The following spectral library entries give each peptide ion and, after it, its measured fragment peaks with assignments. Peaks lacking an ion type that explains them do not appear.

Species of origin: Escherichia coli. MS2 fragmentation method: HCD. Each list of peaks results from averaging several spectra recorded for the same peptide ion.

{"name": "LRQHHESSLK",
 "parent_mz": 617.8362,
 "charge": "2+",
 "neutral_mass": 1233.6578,
 "MZ": [1088.554, 1060.564, 957.463, 801.408, 700.361, 672.367, 609.326, 608.830, 563.303, 545.288, 544.783, 535.778, 535.309, 488.241, 479.236, 444.725, 434.260, 401.209, 347.229, 336.688, 270.193, 260.197, 253.166, 147.113, 130.086, 129.102, 110.072, 86.097],
 "h": [21, 18, 26, 57, 31, 52, 57, 53, 27, 28, 27, 50, 78, 62, 100, 38, 75, 54, 28, 22, 22, 40, 29, 90, 47, 88, 41, 27],
 "annotation": ["b9", "a9", "b8-H2O", "b6", "y6", "b5", "precursor-NH3 2+", "precursor-H2O 2+", "y5", "y5-H2O", "b9 2+", "b9-H2O 2+", "b4", "b8 2+", "b8-H2O 2+", "b7 2+", "y4", "b6 2+", "y3", "b5 2+", "b2", "y2", "b2-NH3", "y1", "y1-NH3", "y1-H2O", "immonium H", "immonium L/I"]}
P(correct): 99%